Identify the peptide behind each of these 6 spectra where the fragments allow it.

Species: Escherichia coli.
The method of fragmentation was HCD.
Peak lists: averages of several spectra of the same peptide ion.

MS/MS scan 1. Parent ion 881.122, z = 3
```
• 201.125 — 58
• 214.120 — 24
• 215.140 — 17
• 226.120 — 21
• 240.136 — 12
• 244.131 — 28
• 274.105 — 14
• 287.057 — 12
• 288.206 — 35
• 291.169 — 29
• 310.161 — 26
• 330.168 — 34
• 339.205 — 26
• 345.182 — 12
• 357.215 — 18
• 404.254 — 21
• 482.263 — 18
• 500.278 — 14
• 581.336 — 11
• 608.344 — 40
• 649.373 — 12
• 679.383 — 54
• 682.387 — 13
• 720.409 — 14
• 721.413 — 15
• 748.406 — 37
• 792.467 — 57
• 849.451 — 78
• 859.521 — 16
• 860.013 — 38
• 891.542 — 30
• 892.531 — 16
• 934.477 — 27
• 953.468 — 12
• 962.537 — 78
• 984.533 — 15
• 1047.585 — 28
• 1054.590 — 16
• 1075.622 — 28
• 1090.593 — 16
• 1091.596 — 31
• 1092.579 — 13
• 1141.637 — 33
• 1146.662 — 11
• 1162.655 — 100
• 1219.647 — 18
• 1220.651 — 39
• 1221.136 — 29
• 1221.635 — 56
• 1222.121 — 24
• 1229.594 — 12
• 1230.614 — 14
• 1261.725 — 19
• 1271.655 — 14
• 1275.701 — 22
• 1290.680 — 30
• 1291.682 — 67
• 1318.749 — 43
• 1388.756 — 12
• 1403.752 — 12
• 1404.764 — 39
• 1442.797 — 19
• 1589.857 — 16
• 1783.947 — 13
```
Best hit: VTGSDDVAIGHFSTLSYVLAGFIGSK (prob. 99%)
Explained intensity: 34%
Assignments:
```
• 201.125 — 58 b2
• 214.120 — 24 unknown
• 215.140 — 17 unknown
• 226.120 — 21 unknown
• 240.136 — 12 b3-H2O
• 244.131 — 28 unknown
• 274.105 — 14 unknown
• 287.057 — 12 unknown
• 288.206 — 35 unknown
• 291.169 — 29 y3
• 310.161 — 26 unknown
• 330.168 — 34 unknown
• 339.205 — 26 unknown
• 345.182 — 12 b4
• 357.215 — 18 unknown
• 404.254 — 21 y4
• 482.263 — 18 unknown
• 500.278 — 14 unknown
• 581.336 — 11 unknown
• 608.344 — 40 y6
• 649.373 — 12 unknown
• 679.383 — 54 y7
• 682.387 — 13 unknown
• 720.409 — 14 unknown
• 721.413 — 15 unknown
• 748.406 — 37 unknown
• 792.467 — 57 y8
• 849.451 — 78 unknown
• 859.521 — 16 unknown
• 860.013 — 38 unknown
• 891.542 — 30 y9
• 892.531 — 16 y9 isotope
• 934.477 — 27 unknown
• 953.468 — 12 unknown
• 962.537 — 78 unknown
• 984.533 — 15 y19++
• 1047.585 — 28 unknown
• 1054.590 — 16 y10
• 1075.622 — 28 unknown
• 1090.593 — 16 unknown
• 1091.596 — 31 y21++
• 1092.579 — 13 unknown
• 1141.637 — 33 y11
• 1146.662 — 11 unknown
• 1162.655 — 100 unknown
• 1219.647 — 18 unknown
• 1220.651 — 39 unknown
• 1221.136 — 29 y24++
• 1221.635 — 56 y24++ isotope
• 1222.121 — 24 y24++ 2nd isotope
• 1229.594 — 12 unknown
• 1230.614 — 14 unknown
• 1261.725 — 19 unknown
• 1271.655 — 14 y25++
• 1275.701 — 22 unknown
• 1290.680 — 30 unknown
• 1291.682 — 67 unknown
• 1318.749 — 43 unknown
• 1388.756 — 12 unknown
• 1403.752 — 12 unknown
• 1404.764 — 39 unknown
• 1442.797 — 19 y14
• 1589.857 — 16 y15
• 1783.947 — 13 y17
```

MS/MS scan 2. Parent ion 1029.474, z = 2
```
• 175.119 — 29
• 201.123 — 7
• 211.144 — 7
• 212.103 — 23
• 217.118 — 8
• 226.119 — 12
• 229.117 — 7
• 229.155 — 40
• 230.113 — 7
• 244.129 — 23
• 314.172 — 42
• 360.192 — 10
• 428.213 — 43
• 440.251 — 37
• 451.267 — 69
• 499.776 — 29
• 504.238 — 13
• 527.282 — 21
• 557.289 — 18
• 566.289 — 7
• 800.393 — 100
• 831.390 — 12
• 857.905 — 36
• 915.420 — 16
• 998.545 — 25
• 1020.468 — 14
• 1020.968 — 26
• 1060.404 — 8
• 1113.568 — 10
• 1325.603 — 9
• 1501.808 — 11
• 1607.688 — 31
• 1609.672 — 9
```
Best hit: VEDDGSINDDYRIDYLR (prob. 99%)
Explained intensity: 54%
Assignments:
```
• 175.119 — 29 y1
• 201.123 — 7 a2
• 211.144 — 7 unknown
• 212.103 — 23 unknown
• 217.118 — 8 unknown
• 226.119 — 12 unknown
• 229.117 — 7 b2
• 229.155 — 40 unknown
• 230.113 — 7 unknown
• 244.129 — 23 unknown
• 314.172 — 42 unknown
• 360.192 — 10 unknown
• 428.213 — 43 unknown
• 440.251 — 37 unknown
• 451.267 — 69 y3
• 499.776 — 29 unknown
• 504.238 — 13 unknown
• 527.282 — 21 unknown
• 557.289 — 18 y8++
• 566.289 — 7 y4
• 800.393 — 100 y13++
• 831.390 — 12 unknown
• 857.905 — 36 y14++
• 915.420 — 16 y15++
• 998.545 — 25 y7
• 1020.468 — 14 precursor-H2O++
• 1020.968 — 26 precursor-NH3++
• 1060.404 — 8 b10
• 1113.568 — 10 y8
• 1325.603 — 9 y10-NH3
• 1501.808 — 11 unknown
• 1607.688 — 31 b14
• 1609.672 — 9 unknown
```

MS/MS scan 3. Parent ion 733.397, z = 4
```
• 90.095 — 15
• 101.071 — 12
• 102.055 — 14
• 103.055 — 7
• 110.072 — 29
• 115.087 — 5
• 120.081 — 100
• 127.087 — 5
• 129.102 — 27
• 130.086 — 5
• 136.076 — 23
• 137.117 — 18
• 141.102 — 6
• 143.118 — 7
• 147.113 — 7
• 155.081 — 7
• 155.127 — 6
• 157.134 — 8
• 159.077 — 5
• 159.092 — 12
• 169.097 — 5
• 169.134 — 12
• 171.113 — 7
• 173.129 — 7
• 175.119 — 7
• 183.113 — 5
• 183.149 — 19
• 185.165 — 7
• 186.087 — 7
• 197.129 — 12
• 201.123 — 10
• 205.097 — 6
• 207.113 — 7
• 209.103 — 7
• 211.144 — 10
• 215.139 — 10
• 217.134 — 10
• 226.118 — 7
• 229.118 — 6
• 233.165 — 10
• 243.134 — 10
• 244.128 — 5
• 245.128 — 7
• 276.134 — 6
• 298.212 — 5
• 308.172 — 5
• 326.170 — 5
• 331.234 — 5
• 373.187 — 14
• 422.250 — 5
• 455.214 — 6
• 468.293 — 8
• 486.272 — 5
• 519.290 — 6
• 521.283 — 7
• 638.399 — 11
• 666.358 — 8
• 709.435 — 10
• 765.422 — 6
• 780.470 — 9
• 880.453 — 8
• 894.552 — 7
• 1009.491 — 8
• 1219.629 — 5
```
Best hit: VPFQLADSALDKLFLEESFAAGLHALK (prob. 90%)
Explained intensity: 43%; Protein's organism: Escherichia coli
Assignments:
```
• 90.095 — 15 unknown
• 101.071 — 12 imm. Q
• 102.055 — 14 imm. E
• 103.055 — 7 unknown
• 110.072 — 29 imm. H
• 115.087 — 5 unknown
• 120.081 — 100 imm. F
• 127.087 — 5 unknown
• 129.102 — 27 y1-H2O
• 130.086 — 5 y1-NH3
• 136.076 — 23 unknown
• 137.117 — 18 unknown
• 141.102 — 6 unknown
• 143.118 — 7 unknown
• 147.113 — 7 y1
• 155.081 — 7 unknown
• 155.127 — 6 unknown
• 157.134 — 8 unknown
• 159.077 — 5 unknown
• 159.092 — 12 unknown
• 169.097 — 5 unknown
• 169.134 — 12 a2
• 171.113 — 7 unknown
• 173.129 — 7 unknown
• 175.119 — 7 unknown
• 183.113 — 5 unknown
• 183.149 — 19 unknown
• 185.165 — 7 unknown
• 186.087 — 7 unknown
• 197.129 — 12 b2
• 201.123 — 10 unknown
• 205.097 — 6 unknown
• 207.113 — 7 unknown
• 209.103 — 7 unknown
• 211.144 — 10 unknown
• 215.139 — 10 unknown
• 217.134 — 10 unknown
• 226.118 — 7 unknown
• 229.118 — 6 unknown
• 233.165 — 10 unknown
• 243.134 — 10 unknown
• 244.128 — 5 unknown
• 245.128 — 7 unknown
• 276.134 — 6 unknown
• 298.212 — 5 unknown
• 308.172 — 5 int. GLH
• 326.170 — 5 unknown
• 331.234 — 5 y3
• 373.187 — 14 int. PFQ
• 422.250 — 5 unknown
• 455.214 — 6 unknown
• 468.293 — 8 y4
• 486.272 — 5 int. PFQL
• 519.290 — 6 unknown
• 521.283 — 7 unknown
• 638.399 — 11 y6
• 666.358 — 8 unknown
• 709.435 — 10 y7
• 765.422 — 6 unknown
• 780.470 — 9 y8
• 880.453 — 8 unknown
• 894.552 — 7 unknown
• 1009.491 — 8 unknown
• 1219.629 — 5 unknown
```

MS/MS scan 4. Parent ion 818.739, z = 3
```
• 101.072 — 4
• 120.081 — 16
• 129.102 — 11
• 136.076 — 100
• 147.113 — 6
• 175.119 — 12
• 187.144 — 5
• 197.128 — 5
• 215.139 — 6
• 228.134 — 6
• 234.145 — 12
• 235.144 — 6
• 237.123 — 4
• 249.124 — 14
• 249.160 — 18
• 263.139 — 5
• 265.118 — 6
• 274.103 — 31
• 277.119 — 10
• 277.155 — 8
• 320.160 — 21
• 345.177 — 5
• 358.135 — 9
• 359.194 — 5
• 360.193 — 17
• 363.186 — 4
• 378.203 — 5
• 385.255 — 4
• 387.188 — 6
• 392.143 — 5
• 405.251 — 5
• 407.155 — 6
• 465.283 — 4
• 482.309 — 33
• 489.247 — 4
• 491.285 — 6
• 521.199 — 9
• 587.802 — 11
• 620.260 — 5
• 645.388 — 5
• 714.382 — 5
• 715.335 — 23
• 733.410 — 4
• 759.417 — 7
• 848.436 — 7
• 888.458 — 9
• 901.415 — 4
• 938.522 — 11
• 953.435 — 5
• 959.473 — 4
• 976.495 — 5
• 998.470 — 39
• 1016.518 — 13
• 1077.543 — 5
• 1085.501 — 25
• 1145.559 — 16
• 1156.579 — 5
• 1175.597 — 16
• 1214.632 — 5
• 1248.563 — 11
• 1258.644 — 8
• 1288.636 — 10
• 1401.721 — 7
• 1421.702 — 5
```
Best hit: VGYIN[Deamidated]DQYVLNPTQDELKESK (prob. 95%)
Explained intensity: 33%; Protein's organism: Escherichia coli
Assignments:
```
• 101.072 — 4 imm. Q
• 120.081 — 16 unknown
• 129.102 — 11 a2
• 136.076 — 100 imm. Y
• 147.113 — 6 y1
• 175.119 — 12 unknown
• 187.144 — 5 unknown
• 197.128 — 5 unknown
• 215.139 — 6 unknown
• 228.134 — 6 unknown
• 234.145 — 12 y2
• 235.144 — 6 unknown
• 237.123 — 4 unknown
• 249.124 — 14 unknown
• 249.160 — 18 unknown
• 263.139 — 5 unknown
• 265.118 — 6 unknown
• 274.103 — 31 unknown
• 277.119 — 10 unknown
• 277.155 — 8 unknown
• 320.160 — 21 b3
• 345.177 — 5 y3-H2O
• 358.135 — 9 unknown
• 359.194 — 5 unknown
• 360.193 — 17 unknown
• 363.186 — 4 y3
• 378.203 — 5 unknown
• 385.255 — 4 unknown
• 387.188 — 6 unknown
• 392.143 — 5 unknown
• 405.251 — 5 unknown
• 407.155 — 6 int. DQY
• 465.283 — 4 unknown
• 482.309 — 33 unknown
• 489.247 — 4 unknown
• 491.285 — 6 y4
• 521.199 — 9 unknown
• 587.802 — 11 y10++
• 620.260 — 5 unknown
• 645.388 — 5 unknown
• 714.382 — 5 unknown
• 715.335 — 23 unknown
• 733.410 — 4 y6
• 759.417 — 7 unknown
• 848.436 — 7 y7
• 888.458 — 9 unknown
• 901.415 — 4 unknown
• 938.522 — 11 unknown
• 953.435 — 5 unknown
• 959.473 — 4 y8-NH3
• 976.495 — 5 y8
• 998.470 — 39 unknown
• 1016.518 — 13 unknown
• 1077.543 — 5 y9
• 1085.501 — 25 unknown
• 1145.559 — 16 unknown
• 1156.579 — 5 y10-H2O
• 1175.597 — 16 unknown
• 1214.632 — 5 unknown
• 1248.563 — 11 unknown
• 1258.644 — 8 unknown
• 1288.636 — 10 y11
• 1401.721 — 7 y12
• 1421.702 — 5 unknown
```

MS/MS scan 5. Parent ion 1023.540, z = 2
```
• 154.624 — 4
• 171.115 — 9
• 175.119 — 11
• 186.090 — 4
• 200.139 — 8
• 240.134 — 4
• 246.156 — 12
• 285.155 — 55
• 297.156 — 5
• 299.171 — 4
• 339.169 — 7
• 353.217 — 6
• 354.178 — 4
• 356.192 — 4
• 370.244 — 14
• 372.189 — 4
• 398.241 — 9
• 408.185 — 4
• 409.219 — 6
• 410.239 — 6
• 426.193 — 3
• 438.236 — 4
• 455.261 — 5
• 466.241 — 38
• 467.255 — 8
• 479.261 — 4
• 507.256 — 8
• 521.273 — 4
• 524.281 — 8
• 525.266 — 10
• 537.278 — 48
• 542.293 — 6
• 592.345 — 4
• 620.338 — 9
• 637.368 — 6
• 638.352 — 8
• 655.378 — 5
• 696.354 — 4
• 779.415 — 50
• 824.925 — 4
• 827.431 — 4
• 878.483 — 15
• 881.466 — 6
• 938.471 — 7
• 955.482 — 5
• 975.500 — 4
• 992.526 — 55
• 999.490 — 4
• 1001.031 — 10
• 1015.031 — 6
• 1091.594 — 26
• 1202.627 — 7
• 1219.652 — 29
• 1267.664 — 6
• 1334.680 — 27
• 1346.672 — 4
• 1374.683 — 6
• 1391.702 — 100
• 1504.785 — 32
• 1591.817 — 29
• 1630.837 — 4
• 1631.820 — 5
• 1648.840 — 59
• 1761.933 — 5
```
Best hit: VANLGSLGDQVNVKAGYARN (prob. 99%)
Explained intensity: 75%; Protein's organism: Escherichia coli
Assignments:
```
• 154.624 — 4 unknown
• 171.115 — 9 b2
• 175.119 — 11 unknown
• 186.090 — 4 int. AN
• 200.139 — 8 int. KA
• 240.134 — 4 unknown
• 246.156 — 12 unknown
• 285.155 — 55 b3
• 297.156 — 5 unknown
• 299.171 — 4 int. ANL
• 339.169 — 7 unknown
• 353.217 — 6 unknown
• 354.178 — 4 unknown
• 356.192 — 4 int. ANLG
• 370.244 — 14 a4
• 372.189 — 4 int. NLGS
• 398.241 — 9 b4
• 408.185 — 4 unknown
• 409.219 — 6 unknown
• 410.239 — 6 unknown
• 426.193 — 3 unknown
• 438.236 — 4 b5-NH3
• 455.261 — 5 b5
• 466.241 — 38 unknown
• 467.255 — 8 unknown
• 479.261 — 4 unknown
• 507.256 — 8 unknown
• 521.273 — 4 unknown
• 524.281 — 8 b6-H2O
• 525.266 — 10 b6-NH3
• 537.278 — 48 unknown
• 542.293 — 6 b6
• 592.345 — 4 unknown
• 620.338 — 9 unknown
• 637.368 — 6 b7-H2O
• 638.352 — 8 b7-NH3
• 655.378 — 5 b7
• 696.354 — 4 y13++
• 779.415 — 50 y7
• 824.925 — 4 y16++
• 827.431 — 4 b9
• 878.483 — 15 y8
• 881.466 — 6 y17++
• 938.471 — 7 unknown
• 955.482 — 5 b10
• 975.500 — 4 y9-NH3
• 992.526 — 55 y9
• 999.490 — 4 unknown
• 1001.031 — 10 unknown
• 1015.031 — 6 precursor-NH3++
• 1091.594 — 26 y10
• 1202.627 — 7 y11-NH3
• 1219.652 — 29 y11
• 1267.664 — 6 b13
• 1334.680 — 27 y12
• 1346.672 — 4 unknown
• 1374.683 — 6 y13-NH3
• 1391.702 — 100 y13
• 1504.785 — 32 y14
• 1591.817 — 29 y15
• 1630.837 — 4 y16-H2O
• 1631.820 — 5 y16-NH3
• 1648.840 — 59 y16
• 1761.933 — 5 y17
```

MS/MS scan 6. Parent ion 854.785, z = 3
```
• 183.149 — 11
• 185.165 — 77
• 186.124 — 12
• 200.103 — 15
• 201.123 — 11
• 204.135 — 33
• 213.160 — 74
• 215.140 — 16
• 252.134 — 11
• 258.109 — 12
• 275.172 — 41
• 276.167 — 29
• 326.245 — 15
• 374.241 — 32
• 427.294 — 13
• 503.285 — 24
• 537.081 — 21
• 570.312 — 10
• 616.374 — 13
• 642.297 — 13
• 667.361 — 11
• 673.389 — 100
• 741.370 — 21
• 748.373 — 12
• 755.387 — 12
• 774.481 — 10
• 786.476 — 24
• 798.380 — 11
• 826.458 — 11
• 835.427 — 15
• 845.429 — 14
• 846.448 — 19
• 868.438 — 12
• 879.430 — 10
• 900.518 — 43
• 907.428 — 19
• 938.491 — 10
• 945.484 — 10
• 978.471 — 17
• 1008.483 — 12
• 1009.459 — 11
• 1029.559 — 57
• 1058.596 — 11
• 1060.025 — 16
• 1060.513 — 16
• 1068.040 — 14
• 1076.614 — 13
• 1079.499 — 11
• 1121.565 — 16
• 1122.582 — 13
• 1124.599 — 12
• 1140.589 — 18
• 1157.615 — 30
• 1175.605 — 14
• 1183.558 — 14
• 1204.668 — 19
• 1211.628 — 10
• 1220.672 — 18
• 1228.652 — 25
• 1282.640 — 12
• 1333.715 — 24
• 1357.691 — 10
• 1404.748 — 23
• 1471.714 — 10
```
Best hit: VLLTPHIGGSTQ[Deamidated]EAQENIGLEVAGK (prob. 45%) / VLLTPHIGGSTQEAQ[Deamidated]ENIGLEVAGK (prob. 35%) / VLLTPHIGGSTQEAQEN[Deamidated]IGLEVAGK (prob. 15%)
Protein's organism: Escherichia coli
Assignments for the first candidate:
```
• 183.149 — 11 unknown
• 185.165 — 77 a2
• 186.124 — 12 y2-H2O
• 200.103 — 15 int. AQ
• 201.123 — 11 unknown
• 204.135 — 33 y2
• 213.160 — 74 b2
• 215.140 — 16 int. LT
• 252.134 — 11 unknown
• 258.109 — 12 int. QE
• 275.172 — 41 y3
• 276.167 — 29 unknown
• 326.245 — 15 b3
• 374.241 — 32 y4
• 427.294 — 13 b4
• 503.285 — 24 y5
• 537.081 — 21 unknown
• 570.312 — 10 y11-H2O++
• 616.374 — 13 y6
• 642.297 — 13 unknown
• 667.361 — 11 unknown
• 673.389 — 100 y7
• 741.370 — 21 unknown
• 748.373 — 12 unknown
• 755.387 — 12 unknown
• 774.481 — 10 b7
• 786.476 — 24 y8
• 798.380 — 11 unknown
• 826.458 — 11 unknown
• 835.427 — 15 unknown
• 845.429 — 14 unknown
• 846.448 — 19 unknown
• 868.438 — 12 unknown
• 879.430 — 10 unknown
• 900.518 — 43 y9
• 907.428 — 19 unknown
• 938.491 — 10 unknown
• 945.484 — 10 b18++
• 978.471 — 17 unknown
• 1008.483 — 12 unknown
• 1009.459 — 11 unknown
• 1029.559 — 57 y10
• 1058.596 — 11 b11-H2O
• 1060.025 — 16 y21-NH3++
• 1060.513 — 16 y21-NH3++ isotope
• 1068.040 — 14 unknown
• 1076.614 — 13 b11
• 1079.499 — 11 unknown
• 1121.565 — 16 unknown
• 1122.582 — 13 unknown
• 1124.599 — 12 unknown
• 1140.589 — 18 y11-NH3
• 1157.615 — 30 y11
• 1175.605 — 14 y23++
• 1183.558 — 14 unknown
• 1204.668 — 19 unknown
• 1211.628 — 10 y12-NH3
• 1220.672 — 18 unknown
• 1228.652 — 25 y12
• 1282.640 — 12 unknown
• 1333.715 — 24 unknown
• 1357.691 — 10 y13
• 1404.748 — 23 unknown
• 1471.714 — 10 unknown
```